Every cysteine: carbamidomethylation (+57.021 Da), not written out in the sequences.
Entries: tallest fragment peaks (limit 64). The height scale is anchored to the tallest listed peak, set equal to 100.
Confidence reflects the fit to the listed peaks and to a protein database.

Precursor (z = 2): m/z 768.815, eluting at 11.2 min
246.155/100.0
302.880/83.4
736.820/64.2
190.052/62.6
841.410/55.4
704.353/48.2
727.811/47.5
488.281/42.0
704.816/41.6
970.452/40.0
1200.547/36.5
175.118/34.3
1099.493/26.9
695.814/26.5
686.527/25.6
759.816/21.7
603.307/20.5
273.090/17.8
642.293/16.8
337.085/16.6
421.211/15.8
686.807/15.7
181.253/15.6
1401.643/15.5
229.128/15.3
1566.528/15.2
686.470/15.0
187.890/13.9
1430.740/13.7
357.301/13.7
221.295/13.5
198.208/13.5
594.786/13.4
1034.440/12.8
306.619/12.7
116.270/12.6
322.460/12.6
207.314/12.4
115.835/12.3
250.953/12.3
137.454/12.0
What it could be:
- [+42.0106]-M[+15.9949]M[+15.9949]TEEHTDLEAR (99%)
Chemical formula: C60H97N17O26S2 | Calculated monoisotopic mass: 1535.6232 Da | Matched intensity: 55% | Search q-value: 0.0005 | From protein: Caveolin-3 (Cav3, P51637) | Location: 1-12 | Residues the ladder does not order: L9-E10
Peak annotations: 175.118 -> y1 +R, 246.155 -> y2 +A, 488.281 -> y4 +LE, 603.307 -> y5 +D, 704.353 -> y6 +T, 841.410 -> y7 +H, 421.211 -> y7++, 970.452 -> y8 +E, 1099.493 -> y9 +E, 1200.547 -> y10 +T, 190.052 -> b1 +[+42.0106]-M[+15.9949], 337.085 -> b2 +M[+15.9949], 229.128 -> y2-NH3, 273.090 -> b2-CH4SO, 736.820 -> precursor-CH4SO++, 759.816 -> precursor-H2O++

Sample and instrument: This one is from Mus musculus. Cleaved with trypsin. Instrument = Q Exactive; fragmentation = HCD.